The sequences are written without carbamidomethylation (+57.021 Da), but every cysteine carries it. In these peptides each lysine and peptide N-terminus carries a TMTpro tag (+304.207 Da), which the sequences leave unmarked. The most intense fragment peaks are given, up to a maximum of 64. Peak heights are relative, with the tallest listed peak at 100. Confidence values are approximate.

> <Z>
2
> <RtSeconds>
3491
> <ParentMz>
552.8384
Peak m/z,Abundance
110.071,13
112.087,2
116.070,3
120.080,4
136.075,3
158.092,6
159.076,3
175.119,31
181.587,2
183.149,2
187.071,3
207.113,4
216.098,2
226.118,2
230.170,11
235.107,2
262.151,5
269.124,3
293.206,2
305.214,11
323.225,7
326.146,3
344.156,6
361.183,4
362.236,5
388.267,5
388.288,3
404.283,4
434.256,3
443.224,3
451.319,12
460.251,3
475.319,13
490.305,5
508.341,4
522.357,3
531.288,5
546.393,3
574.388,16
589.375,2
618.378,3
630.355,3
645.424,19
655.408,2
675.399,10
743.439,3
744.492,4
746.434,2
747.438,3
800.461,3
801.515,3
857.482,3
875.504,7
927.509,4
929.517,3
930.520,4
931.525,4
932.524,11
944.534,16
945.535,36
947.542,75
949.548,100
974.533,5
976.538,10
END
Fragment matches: y1 +R 175.119 | y3 +GE 361.183 | y4 +V 460.251 | y5 +A 531.288 | y6 +V 630.355 | y7 +L 743.439 | b1 +G 362.236 | b2 +L 475.319 | b3 +V 574.388 | b4 +A 645.424 | b5 +V 744.492 | b6 +G 801.515 | y1-NH3 158.092 | y3-NH3 344.156 | y4-NH3 443.224 | a3 546.393 | imm. R-NH3 112.087 | tag ion 305.214
Proposed peptide: GLVAVGER (99%)
Monoisotopic mass: 1103.6623 Da
Taxon: Mus musculus

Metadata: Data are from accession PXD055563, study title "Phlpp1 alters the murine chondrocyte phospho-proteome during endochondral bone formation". The sample was prepared from Mus musculus. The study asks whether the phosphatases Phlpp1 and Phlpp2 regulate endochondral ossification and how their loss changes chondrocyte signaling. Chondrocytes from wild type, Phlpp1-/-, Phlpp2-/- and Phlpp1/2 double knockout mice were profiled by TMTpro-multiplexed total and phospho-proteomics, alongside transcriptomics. The sample: material: chondrocytes; extract: total protein (unenriched); fraction: 04. Digestion: trypsin. The experiment used Orbitrap Fusion Lumos as its mass spectrometer.